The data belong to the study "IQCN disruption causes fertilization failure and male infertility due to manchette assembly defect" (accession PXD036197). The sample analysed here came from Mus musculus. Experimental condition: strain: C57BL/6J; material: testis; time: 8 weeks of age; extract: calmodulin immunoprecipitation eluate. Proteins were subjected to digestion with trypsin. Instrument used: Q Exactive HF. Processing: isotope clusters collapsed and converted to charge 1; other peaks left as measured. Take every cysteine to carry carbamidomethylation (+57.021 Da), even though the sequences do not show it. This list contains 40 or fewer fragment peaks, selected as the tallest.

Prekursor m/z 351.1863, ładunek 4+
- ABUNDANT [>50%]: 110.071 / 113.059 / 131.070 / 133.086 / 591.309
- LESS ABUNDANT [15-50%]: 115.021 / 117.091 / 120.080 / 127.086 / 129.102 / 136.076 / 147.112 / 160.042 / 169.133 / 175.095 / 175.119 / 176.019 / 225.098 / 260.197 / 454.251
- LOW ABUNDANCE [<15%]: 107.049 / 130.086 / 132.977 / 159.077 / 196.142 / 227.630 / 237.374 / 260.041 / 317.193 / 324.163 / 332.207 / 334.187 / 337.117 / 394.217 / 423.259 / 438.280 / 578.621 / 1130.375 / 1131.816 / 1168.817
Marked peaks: 175.119 y1 | 317.193 y3 | 454.251 y4 | 227.630 y4(2+) | 591.309 y5 | 394.217 y7(2+) | 334.187 int(PVH) | 110.071 Imm-H
Best hit: DSLDALPVHHAAR
Estimated confidence: 90%
Mods: none
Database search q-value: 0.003
Protein match: Espin (Espn, Q9ET47)